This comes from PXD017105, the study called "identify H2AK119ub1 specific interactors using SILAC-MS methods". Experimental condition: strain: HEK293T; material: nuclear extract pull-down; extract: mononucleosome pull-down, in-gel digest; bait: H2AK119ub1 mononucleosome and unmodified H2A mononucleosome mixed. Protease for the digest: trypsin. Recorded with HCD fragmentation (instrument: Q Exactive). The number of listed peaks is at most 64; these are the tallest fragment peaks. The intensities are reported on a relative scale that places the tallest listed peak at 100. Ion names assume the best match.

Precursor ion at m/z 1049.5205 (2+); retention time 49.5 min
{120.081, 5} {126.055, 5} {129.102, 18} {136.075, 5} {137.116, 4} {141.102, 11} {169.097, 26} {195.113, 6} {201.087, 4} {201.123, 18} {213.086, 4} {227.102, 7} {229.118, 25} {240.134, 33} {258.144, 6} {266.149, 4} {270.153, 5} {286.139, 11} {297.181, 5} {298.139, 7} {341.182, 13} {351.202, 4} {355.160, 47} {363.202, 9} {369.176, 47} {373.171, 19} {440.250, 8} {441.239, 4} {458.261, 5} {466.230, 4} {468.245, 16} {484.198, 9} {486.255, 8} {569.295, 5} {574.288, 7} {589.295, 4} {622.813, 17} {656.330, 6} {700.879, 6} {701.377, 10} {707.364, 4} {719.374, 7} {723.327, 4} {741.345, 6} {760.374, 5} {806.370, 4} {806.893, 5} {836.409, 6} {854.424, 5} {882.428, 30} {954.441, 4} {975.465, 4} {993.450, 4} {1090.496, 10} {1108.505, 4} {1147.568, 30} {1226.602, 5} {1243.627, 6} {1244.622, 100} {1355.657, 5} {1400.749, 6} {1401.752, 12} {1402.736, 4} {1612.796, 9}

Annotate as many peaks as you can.
y12 at 1244.622, internal PAAE at 369.176, b4-H2O at 355.160, internal PAA at 240.134, y11 at 1147.568, y8 at 882.428, internal PA at 169.097, b2 at 229.118, b4 at 373.171, a2 at 201.123, y12 2+ at 622.813, b5-H2O at 468.245, b3 at 286.139, internal PA-CO at 141.102, y16 at 1612.796, internal PPPA at 363.202, b5 at 486.255, internal EP at 227.102, y11 2+ at 574.288, internal AEP at 298.139, y6 at 656.330, a3 at 258.144, b9-H2O at 836.409, internal PP at 195.113, b9 at 854.424, y12-H2O at 1226.602, y13-H2O at 1355.657, a5 at 458.261, y2 at 270.153, y16 2+ at 806.893, y5 at 569.295, y1-H2O at 137.116, internal PPA at 266.149, b8-H2O at 707.364, internal AE at 201.087, internal PPPAPE at 589.295, internal PAAEP at 466.230

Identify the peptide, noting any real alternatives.
DLGSLPAAEPPPAPESGLEDK[+8.0142] - 99%

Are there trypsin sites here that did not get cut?
None present.